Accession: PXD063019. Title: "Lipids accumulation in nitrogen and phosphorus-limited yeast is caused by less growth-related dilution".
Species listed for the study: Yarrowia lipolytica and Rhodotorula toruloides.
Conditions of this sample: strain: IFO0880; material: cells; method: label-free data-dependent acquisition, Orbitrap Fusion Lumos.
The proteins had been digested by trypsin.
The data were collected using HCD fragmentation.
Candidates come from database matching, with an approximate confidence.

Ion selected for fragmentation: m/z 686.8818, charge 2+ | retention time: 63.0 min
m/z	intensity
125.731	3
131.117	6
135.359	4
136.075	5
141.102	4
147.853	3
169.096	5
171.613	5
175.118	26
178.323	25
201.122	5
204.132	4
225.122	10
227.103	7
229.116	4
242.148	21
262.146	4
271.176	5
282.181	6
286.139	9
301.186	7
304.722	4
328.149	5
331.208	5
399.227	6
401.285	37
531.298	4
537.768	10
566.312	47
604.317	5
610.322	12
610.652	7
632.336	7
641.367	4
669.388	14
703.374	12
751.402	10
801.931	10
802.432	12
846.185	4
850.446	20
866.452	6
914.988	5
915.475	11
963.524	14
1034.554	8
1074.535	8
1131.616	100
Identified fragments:
  175.12 y1 +R
  331.21 y3 +GV
  632.34 y6 +TAE
  703.37 y7 +A
  850.45 y8 +F
  963.52 y9 +L
  1034.55 y10 +A
  1131.62 y11 +P
  566.31 y11^2
  242.15 b2 +IQ
  225.12 b2-NH3
  141.10 internal-PA-CO
  169.10 internal-PA
  282.18 internal-PAL
  286.14 internal-EGV
Rank 1: IQPALFATAEGVR
Conf.: 99%
Runners-up: -
Modifications: none
Molecular formula: C62H101N17O18
Calculated mass: 1371.7510 Da
Error: -1.5 ppm